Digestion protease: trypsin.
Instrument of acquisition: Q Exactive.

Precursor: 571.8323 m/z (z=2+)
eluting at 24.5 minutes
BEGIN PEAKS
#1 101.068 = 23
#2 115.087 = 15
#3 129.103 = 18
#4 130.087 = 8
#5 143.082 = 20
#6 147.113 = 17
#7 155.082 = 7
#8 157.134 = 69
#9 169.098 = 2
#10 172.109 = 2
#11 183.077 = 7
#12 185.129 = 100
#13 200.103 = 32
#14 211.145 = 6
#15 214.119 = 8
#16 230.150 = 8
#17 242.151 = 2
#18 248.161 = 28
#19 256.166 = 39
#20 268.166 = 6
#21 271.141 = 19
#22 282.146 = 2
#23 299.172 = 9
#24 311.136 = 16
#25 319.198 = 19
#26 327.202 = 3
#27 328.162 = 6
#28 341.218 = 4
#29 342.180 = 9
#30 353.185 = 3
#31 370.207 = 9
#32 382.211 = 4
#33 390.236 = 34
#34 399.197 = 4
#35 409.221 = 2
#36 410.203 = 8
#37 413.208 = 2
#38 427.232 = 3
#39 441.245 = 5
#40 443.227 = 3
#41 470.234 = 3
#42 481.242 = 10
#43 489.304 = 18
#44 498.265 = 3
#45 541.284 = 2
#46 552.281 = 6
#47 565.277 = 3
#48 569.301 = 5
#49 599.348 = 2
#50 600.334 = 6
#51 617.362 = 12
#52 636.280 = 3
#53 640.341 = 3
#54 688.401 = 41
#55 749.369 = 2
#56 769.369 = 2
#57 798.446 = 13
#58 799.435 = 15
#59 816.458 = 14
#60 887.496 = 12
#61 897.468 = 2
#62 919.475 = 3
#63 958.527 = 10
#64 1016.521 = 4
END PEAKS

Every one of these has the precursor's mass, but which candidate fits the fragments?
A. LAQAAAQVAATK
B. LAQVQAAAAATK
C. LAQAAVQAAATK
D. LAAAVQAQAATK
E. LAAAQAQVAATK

LAAAQAQVAATK, choice E.

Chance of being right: 99%
Fragment ions: 115.087 = internal-AA-CO; 129.103 = y1-H2O+; 130.087 = y1-NH3+; 143.082 = internal-AA; 147.113 = y1+; 157.134 = a2+; 172.109 = internal-AQ-CO; 185.129 = b2+; 200.103 = internal-AQ; 214.119 = internal-AAA; 230.150 = y2-H2O+; 242.151 = internal-VAA; 248.161 = y2+; 256.166 = b3+; 271.141 = internal-AAQ; 299.172 = internal-AQV; 319.198 = y3+; 327.202 = b4+; 328.162 = internal-QAQ; 342.180 = internal-AAAQ; 370.207 = internal-AQVA; 390.236 = y4+; 399.197 = internal-AQAQ; 427.232 = internal-QAQV; 489.304 = y5+; 599.348 = y6-H2O+; 600.334 = y6-NH3+; 617.362 = y6+; 688.401 = y7+; 798.446 = y8-H2O+; 799.435 = y8-NH3+; 816.458 = y8+; 887.496 = y9+; 958.527 = y10+
Probable co-eluting peptide: KPGILSDADTK, charge 2, m/z 572.82; its peaks: 749.369 = y7+; 897.468 = b9+; 919.475 = y9+; 1016.521 = y10+